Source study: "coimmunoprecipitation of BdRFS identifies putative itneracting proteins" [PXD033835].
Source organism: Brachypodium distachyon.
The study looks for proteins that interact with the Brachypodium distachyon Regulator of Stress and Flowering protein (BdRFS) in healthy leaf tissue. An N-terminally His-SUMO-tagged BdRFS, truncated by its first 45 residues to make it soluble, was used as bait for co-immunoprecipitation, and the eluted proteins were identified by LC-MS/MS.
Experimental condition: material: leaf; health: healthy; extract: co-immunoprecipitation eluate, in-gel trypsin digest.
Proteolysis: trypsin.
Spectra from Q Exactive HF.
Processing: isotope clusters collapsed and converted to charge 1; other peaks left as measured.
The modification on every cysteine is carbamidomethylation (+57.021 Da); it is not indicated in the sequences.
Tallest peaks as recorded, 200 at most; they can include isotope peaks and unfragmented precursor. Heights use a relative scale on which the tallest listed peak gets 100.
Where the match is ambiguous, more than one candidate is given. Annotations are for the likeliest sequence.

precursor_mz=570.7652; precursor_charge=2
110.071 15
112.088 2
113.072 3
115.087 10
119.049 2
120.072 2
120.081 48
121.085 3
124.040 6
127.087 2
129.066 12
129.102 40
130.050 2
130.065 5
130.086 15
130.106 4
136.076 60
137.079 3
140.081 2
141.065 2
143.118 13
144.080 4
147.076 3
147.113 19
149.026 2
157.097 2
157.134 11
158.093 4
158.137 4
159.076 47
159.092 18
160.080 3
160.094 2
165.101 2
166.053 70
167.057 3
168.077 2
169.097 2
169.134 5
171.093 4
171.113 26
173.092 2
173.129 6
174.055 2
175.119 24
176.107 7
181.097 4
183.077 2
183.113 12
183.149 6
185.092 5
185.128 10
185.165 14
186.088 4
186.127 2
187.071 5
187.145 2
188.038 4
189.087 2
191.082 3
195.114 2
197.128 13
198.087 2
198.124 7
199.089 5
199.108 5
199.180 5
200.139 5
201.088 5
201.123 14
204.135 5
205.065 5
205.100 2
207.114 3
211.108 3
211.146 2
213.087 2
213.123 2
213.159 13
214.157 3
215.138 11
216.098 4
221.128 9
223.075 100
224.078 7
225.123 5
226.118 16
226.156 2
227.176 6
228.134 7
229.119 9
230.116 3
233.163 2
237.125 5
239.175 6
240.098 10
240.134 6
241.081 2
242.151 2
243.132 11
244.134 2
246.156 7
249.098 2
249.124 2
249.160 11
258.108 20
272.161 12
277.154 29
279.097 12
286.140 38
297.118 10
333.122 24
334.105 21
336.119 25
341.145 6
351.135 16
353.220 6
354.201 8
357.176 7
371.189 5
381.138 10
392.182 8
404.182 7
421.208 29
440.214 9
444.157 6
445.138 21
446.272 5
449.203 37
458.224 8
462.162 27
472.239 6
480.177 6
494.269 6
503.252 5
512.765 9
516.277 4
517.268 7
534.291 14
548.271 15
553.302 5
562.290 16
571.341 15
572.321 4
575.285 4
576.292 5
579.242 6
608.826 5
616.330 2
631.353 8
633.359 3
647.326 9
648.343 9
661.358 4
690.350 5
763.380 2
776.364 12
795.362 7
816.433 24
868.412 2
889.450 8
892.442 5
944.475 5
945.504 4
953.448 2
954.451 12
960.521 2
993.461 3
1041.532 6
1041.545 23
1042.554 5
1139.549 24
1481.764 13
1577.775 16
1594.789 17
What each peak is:
  166.053 y1
  223.075 y2
  351.135 y3
  480.177 y4
  579.242 y5
  171.113 b2
  286.140 b3
  449.203 b4
  562.290 b5
  661.358 b6
  159.076 y2-CH4SO
  205.065 y2-H2O
  333.122 y3-H2O
  334.105 y3-NH3
  462.162 y4-H2O
  143.118 a2
  421.208 a4
  534.291 a5
  633.359 a6
  336.119 GDY internal
  357.176 VEQ internal
  392.182 DYL internal
  136.076 imm(Y)
  137.079 imm(Y) iso1
  160.080 y2-CH4SO iso1
  167.057 y1 iso1
  224.078 y2 iso1
Peptide candidates:
1) LGDYLVEQGM[Oxidation] (99%)
Formula: C49H77N11O18S; Theoretical neutral mass: 1139.5169 Da; Precursor mass error: -0.9 ppm; Explained intensity: 36%; Cleavages seen: 8 of 9; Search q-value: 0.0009; Observed mass: 1139.516 Da; Residues the ladder does not order: L1-G2